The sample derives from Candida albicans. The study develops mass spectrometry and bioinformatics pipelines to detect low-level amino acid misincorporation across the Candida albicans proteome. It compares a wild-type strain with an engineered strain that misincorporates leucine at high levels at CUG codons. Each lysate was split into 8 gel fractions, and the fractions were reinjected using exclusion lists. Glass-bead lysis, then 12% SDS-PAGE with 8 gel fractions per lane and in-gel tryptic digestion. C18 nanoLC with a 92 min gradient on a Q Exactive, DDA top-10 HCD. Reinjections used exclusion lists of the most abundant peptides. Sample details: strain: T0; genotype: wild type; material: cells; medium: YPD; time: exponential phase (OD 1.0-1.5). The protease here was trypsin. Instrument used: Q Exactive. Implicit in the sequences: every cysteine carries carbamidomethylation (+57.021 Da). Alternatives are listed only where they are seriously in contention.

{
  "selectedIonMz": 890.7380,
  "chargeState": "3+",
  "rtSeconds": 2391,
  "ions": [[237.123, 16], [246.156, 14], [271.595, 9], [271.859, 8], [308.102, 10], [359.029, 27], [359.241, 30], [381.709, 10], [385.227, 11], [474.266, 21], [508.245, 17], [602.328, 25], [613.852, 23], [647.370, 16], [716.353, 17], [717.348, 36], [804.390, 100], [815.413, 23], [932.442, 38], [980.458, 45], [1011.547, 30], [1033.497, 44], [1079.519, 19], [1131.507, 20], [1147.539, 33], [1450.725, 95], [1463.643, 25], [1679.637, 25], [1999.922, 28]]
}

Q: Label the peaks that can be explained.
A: 246.156 [y2]; 359.241 [y3]; 474.266 [y4]; 602.328 [y5]; 717.348 [y6]; 804.390 [y7]; 932.442 [y8]; 1033.497 [y9]; 1147.539 [y10]; 980.458 [b8]; 1079.519 [b9]; 508.245 [y9-H2O²⁺]; 237.123 [a2]

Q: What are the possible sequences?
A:
1. TYKEESELVEGEENTQSDQDIAR - very high

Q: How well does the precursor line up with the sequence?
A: That is an error of -0.7 ppm, since the calculated m/z is 890.7386.

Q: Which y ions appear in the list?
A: y2, y3, y4, y5, y6, y7, y8, y9 and y10.